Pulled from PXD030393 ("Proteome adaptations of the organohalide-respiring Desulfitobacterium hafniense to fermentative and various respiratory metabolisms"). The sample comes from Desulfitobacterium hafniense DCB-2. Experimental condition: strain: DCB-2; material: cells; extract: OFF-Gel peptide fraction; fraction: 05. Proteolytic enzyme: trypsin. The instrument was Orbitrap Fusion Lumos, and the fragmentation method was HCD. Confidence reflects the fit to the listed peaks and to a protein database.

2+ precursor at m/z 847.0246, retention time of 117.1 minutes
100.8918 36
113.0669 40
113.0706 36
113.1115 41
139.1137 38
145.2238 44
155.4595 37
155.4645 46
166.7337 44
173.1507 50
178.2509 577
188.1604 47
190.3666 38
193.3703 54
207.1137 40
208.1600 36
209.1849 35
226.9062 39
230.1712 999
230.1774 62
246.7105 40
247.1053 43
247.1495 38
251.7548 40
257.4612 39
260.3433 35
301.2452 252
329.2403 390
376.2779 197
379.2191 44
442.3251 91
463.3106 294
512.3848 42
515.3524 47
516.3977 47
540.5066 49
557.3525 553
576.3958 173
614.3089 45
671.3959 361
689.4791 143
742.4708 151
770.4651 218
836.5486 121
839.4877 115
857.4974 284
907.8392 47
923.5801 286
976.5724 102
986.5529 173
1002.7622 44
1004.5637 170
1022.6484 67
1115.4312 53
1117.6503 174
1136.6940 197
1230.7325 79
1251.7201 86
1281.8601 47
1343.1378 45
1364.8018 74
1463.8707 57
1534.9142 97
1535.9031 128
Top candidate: [TMT6plex]-VLDNVSFILSK[TMT6plex] 0.99
Mods: a TMT 6/10/11-plex tag on the N-terminus and a TMT 6/10/11-plex tag on K11
Molecular formula: C73[13C]8H135N15[15N]2O21
Theoretical neutral mass: 1692.0228 Da
Mass error: +7.0 ppm
Share of listed intensity explained: 71%
Cleavages seen: 10 of 10
From protein: ABC transporter related (Dhaf_1560, B8FP85)
Location: 358-368
Organism: Desulfitobacterium hafniense
Measured neutral mass: 1692.035 Da
Interpreted peaks: 376.2779 -> y1, 463.3106 -> y2, 576.3958 -> y3, 689.4791 -> y4, 836.5486 -> y5, 923.5801 -> y6, 1022.6484 -> y7, 1136.6940 -> y8, 1251.7201 -> y9, 1364.8018 -> y10, 329.2403 -> b1, 442.3251 -> b2, 557.3525 -> b3, 671.3959 -> b4, 770.4651 -> b5, 857.4974 -> b6, 1004.5637 -> b7, 1117.6503 -> b8, 1230.7325 -> b9, 839.4877 -> b6-H2O, 986.5529 -> b7-H2O, 301.2452 -> a1, 742.4708 -> a5, 976.5724 -> a7, 230.1712 -> cleaved tag